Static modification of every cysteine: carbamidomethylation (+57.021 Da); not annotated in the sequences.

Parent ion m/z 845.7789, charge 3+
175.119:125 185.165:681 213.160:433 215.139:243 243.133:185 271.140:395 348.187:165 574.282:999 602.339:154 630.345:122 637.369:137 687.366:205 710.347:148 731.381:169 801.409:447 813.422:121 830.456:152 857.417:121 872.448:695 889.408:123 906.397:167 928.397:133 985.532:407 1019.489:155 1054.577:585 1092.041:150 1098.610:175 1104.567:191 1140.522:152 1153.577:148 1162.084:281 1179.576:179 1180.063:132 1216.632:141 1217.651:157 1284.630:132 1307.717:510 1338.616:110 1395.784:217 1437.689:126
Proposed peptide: VLGSEETWHTPSILLANLPESGGK, probability 0.90
Calculated mass: 2534.3017 Da
Mass error: +5.2 ppm
Explained intensity: 52%
Backbone bonds with an ion: 9 of 23
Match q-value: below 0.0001
Species: Nasonia vitripennis
Observed mass: 2534.315 Da
Order not fixed by the main ion series: V1-L2, G3-T10, P11-I13, P19-E20, S21-K24
Peaks accounted for:
185.165,a2
213.160,b2
348.187,y4
574.282,y6
687.366,y7
710.347,b13-H2O++
801.409,y8
872.448,y9
985.532,y10
1098.610,y11
1140.522,b10
1153.577,y22-NH3++
1162.084,y22++
1395.784,y14
1437.689,b13
Probable second peptide in the scan: GVNLPGVPVDLPAVSEK [z=2] - b3 271.140, y6 630.345, b7 637.369, y10 1054.577, y13 1307.717

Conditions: Species sampled: Nasonia vitripennis. Cleavage enzyme: trypsin. Data were collected on Q Exactive HF.